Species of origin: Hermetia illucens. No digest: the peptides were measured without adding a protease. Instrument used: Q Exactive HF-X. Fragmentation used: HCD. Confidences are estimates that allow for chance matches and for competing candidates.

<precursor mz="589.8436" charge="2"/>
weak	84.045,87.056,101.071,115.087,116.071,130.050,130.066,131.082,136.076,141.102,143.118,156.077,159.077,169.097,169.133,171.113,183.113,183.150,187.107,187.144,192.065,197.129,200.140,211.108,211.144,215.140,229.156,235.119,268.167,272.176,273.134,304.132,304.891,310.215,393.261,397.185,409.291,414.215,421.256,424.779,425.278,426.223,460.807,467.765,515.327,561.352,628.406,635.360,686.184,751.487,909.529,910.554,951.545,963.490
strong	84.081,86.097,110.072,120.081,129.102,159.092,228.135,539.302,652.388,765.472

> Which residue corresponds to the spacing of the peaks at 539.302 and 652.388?
Taking the difference yields 113.086, in agreement with leucine or isoleucine (L/I), residue mass 113.084.

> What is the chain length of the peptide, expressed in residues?
Length: 9 residues.

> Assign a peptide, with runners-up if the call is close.
LNWLIIRNH (99%)

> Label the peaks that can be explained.
y1 +H 156.077 | y3 +RN 426.223 | y4 +I 539.302 | y5 +I 652.388 | y6 +L 765.472 | y7 +W 951.545 | b2 +LN 228.135 | b3 +W 414.215 | y5-NH3 635.360 | y7-NH3++ 467.765 | b2-NH3 211.108 | b3-NH3 397.185 | a2 200.140 | imm. L/I 86.097 | imm. N 87.056 | imm. H 110.072 | imm. W 159.092

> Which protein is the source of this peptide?
Large ribosomal subunit protein eL28 (HERILL_LOCUS5507, A0A7R8UKU0), residues 8 to 16.